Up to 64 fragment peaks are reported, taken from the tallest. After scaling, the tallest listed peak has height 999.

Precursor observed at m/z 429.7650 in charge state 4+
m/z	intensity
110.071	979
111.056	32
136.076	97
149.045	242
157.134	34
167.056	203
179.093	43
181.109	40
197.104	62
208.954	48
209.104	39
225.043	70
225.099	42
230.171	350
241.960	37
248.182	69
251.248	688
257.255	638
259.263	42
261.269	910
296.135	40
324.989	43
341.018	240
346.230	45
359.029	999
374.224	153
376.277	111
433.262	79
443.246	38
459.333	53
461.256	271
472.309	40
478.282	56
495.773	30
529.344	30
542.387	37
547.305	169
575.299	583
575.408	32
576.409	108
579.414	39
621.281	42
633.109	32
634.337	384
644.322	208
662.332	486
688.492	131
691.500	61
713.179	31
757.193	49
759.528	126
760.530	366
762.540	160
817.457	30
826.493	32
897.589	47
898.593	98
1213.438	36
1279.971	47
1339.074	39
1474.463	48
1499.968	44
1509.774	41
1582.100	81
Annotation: Imm-H = 110.071; whole tag = 230.171; internal SHA = 296.135; a2 = 346.230; b2 = 374.224; y1 = 376.277; a3 = 433.262; b3-H2O = 443.246; y4²⁺ = 459.333; b3 = 461.256; internal AIK(+229.16) = 542.387; a4 = 547.305; b4 = 575.299; a5 = 634.337; b5-H2O = 644.322; b5 = 662.332
Candidate peptides:
#1 (+229.16)-GSSNSHAIK(+229.16)K(+229.16) (near certain, 99%)
Modifications: a TMT 6/10/11-plex tag on the N-terminus, a TMT 6/10/11-plex tag on K9 and a TMT 6/10/11-plex tag on K10
Elemental formula: C66[13C]12H133N18[15N]3O21
Error: +0.6 ppm
Explained intensity: 38%
Source protein: Small subunit ribosomal protein S5e (MGAL_10B090487, A0A8B6CES0)
Position in protein: 184-193
Precursor neutral mass: 1715.031 Da
Order not fixed by the main ion series: G1-S2, A7-K9

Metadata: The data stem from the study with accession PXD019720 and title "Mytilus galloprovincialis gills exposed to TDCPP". The biological source of the sample is Mytilus galloprovincialis. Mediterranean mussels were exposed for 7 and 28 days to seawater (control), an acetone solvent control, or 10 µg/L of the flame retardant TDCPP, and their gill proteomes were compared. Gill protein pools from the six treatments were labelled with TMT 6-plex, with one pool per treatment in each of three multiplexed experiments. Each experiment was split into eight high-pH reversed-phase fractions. Sample details: run type: fraction series; material: gills; mixed conditions: control, solvent control (acetone) and TDCPP 10 µg/L at 7 and 28 days; extract: high pH reversed-phase peptide fraction; fraction: fraction 8. Digestion of the proteins employed trypsin. Instrument = LTQ Orbitrap Elite.